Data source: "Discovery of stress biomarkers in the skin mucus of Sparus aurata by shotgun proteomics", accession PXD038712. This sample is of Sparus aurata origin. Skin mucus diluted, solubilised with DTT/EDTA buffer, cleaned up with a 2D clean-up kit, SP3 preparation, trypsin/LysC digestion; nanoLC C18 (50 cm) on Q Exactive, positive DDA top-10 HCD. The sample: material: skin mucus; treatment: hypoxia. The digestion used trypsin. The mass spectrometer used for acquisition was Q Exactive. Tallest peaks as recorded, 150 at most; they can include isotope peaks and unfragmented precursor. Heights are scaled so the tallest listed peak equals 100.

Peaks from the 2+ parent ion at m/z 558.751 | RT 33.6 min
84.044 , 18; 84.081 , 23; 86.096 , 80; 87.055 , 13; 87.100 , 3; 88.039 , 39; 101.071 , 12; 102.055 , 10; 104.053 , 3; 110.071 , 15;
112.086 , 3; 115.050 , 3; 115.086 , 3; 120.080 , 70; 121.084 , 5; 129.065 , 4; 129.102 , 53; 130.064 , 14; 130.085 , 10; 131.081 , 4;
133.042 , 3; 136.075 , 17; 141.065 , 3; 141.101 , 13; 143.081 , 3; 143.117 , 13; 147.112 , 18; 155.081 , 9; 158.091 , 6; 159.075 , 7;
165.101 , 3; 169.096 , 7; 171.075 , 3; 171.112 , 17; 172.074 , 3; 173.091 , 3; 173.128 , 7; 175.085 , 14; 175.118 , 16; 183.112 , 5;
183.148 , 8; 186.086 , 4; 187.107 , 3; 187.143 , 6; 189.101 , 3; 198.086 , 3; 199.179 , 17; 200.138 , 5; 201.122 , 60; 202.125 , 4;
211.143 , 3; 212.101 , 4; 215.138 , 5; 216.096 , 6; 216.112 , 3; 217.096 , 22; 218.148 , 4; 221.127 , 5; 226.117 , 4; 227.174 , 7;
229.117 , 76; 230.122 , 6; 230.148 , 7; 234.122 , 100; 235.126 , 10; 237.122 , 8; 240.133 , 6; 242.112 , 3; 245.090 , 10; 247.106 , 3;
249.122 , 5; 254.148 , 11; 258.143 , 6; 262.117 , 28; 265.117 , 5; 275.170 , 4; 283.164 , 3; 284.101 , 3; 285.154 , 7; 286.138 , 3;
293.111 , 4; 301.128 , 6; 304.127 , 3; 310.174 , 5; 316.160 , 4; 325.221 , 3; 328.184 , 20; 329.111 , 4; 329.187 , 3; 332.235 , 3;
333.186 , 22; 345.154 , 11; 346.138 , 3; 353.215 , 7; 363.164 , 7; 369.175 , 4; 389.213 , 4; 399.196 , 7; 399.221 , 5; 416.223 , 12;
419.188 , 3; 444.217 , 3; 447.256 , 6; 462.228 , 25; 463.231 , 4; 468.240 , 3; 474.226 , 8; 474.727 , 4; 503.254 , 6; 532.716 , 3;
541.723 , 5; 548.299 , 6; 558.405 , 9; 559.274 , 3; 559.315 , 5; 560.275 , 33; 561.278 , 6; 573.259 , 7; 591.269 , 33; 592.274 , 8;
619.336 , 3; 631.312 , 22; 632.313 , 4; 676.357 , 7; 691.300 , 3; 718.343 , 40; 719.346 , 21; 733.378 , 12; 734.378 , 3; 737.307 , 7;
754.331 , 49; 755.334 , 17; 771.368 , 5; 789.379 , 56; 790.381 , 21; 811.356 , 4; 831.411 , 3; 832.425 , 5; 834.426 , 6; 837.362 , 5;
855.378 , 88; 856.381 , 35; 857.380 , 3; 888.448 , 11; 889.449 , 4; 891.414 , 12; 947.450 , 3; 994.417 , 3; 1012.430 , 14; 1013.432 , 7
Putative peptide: NFTYEEGTR [almost certain, 99%]
Mods: none
Theoretical neutral mass: 1115.4884 Da
Bond coverage: 6 of 8
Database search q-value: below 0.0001
Source protein: ArfGAP with dual PH domains 1 (zgc:92360, A0A671U9X5)
Location: 131-139
Organism: Sparus aurata
Observed mass: 1115.487 Da
Fragment matches: a2+ at 234.122, y7+ at 855.378, Imm-F at 120.080, y6+ at 754.331, y7+ isotope at 856.381, y5+ at 591.269, b2+ at 262.117, y4+ at 462.228, y3+ at 333.186, Imm-E-H2O at 84.044, y6+ isotope at 755.334, Imm-Y at 136.075, y1+ at 175.118, a1+ at 87.055, b3-H2O+ at 345.154, b2-NH3+ at 245.090, a2+ isotope at 235.126, Imm-E at 102.055, y5+ isotope at 592.274, y6-NH3+ at 737.307, y5-H2O+ at 573.259, b3+ at 363.164, y1-NH3+ at 158.091, Imm-F isotope at 121.084, y7-H2O+ at 837.362, y4+ isotope at 463.231, y3-NH3+ at 316.160, b3-NH3+ at 346.138, y4-H2O+ at 444.217, y7-H2O++ at 419.188, y7+ 2nd isotope at 857.380, Imm-R-NH3 at 112.086